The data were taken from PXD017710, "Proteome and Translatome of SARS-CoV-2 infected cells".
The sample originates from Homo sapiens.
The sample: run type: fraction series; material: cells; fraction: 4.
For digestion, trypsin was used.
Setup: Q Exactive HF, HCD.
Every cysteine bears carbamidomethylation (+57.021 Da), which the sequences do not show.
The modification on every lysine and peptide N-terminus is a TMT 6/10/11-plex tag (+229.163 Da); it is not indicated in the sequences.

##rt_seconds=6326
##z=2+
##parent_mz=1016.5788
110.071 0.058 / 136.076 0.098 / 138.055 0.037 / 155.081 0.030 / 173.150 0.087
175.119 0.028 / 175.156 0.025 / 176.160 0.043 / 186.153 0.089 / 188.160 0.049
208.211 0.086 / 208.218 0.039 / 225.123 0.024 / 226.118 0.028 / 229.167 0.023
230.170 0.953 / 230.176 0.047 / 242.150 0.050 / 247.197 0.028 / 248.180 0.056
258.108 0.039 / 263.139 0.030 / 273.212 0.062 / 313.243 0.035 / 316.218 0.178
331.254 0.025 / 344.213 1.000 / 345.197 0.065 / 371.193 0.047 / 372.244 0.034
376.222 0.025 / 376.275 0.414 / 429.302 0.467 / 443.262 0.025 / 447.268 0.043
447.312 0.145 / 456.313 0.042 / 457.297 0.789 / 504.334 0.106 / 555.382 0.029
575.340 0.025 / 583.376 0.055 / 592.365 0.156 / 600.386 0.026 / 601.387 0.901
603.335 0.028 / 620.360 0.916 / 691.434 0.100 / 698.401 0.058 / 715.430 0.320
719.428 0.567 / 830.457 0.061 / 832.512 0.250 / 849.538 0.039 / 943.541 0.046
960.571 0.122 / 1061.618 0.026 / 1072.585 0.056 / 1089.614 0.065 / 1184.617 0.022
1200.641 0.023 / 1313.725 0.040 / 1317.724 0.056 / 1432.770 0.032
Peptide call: NIYVLQELDNPGAK, near certain
Elemental formula: C86[13C]8H152N20[15N]2O27; Monoisotopic mass: 2031.1406 Da; Error: +1.2 ppm; Explained intensity: 87%; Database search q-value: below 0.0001; Stretches of unproven order: none
Interpreted peaks:
ion	m/z
immonium Y	136.08
int PG	155.08
int PGA	226.12
cleaved tag	230.17
int LQ	242.15
int QE	258.11
int YV	263.14
a1	316.22
b1	344.21
int LQE	371.19
int IYV	376.22
y1	376.28
a2	429.30
y2	447.31
b2	457.30
y3	504.33
y4-H2O	583.38
a3	592.37
y4	601.39
b3-NH3	603.34
b3	620.36
a4	691.43
y5-NH3	698.40
y5	715.43
b4	719.43
y6	830.46
b5	832.51
y7	943.54
b6	960.57
a7	1061.62
y8	1072.59
b7	1089.61
y9	1200.64
y10	1313.73
b9	1317.72